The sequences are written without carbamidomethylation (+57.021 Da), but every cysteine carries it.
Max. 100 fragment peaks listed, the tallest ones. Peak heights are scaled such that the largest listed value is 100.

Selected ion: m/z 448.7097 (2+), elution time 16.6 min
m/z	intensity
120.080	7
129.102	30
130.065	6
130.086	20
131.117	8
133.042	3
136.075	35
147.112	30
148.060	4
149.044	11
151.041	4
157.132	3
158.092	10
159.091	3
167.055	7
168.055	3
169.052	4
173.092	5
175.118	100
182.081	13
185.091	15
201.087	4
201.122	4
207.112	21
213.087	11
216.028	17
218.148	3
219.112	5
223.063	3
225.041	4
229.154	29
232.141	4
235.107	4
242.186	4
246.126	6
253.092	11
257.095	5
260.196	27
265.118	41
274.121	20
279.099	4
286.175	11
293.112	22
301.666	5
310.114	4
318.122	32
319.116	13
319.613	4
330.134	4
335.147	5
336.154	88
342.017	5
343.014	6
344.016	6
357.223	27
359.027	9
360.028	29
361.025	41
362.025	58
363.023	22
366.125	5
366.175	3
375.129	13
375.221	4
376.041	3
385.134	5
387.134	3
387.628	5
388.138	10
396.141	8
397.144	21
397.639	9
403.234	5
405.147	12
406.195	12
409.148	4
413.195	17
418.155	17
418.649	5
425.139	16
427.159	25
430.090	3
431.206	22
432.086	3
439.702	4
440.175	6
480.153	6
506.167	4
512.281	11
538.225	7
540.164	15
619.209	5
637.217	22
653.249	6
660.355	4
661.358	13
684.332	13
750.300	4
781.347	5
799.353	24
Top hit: PDGDHDLK
Match probability: 0.99
Alternative assignments: nothing close
Mods: none
Molecular formula: C37H57N11O15
Monoisotopic mass: 895.4036 Da
Mass error: +1.4 ppm
Explained intensity: 19%
Cleavages seen: 6 of 7
Measured neutral mass: 895.405 Da
Cleavage: one end was not made by the enzyme
Fragment annotation: {"y1-H2O": 129.102, "y1-NH3": 130.086, "y1": 147.112, "a2": 185.091, "b2": 213.087, "y2-H2O": 242.186, "y2": 260.196, "b6++": 319.116, "y3": 375.221, "b4": 385.134, "precursor-H2O++": 439.702, "y4": 512.281, "b6-H2O": 619.209, "b6": 637.217, "y6": 684.332, "b7": 750.300, "y7-H2O": 781.347, "y7": 799.353}

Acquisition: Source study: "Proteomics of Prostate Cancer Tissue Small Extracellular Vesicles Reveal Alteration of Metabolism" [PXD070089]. Material from Mus musculus was analysed. Sample details: material: prostate tissue small extracellular vesicles; extract: ultracentrifugation with iodixanol density cushion. Digestion was done with trypsin. Fragment spectra were generated by HCD and measured on Q Exactive HF.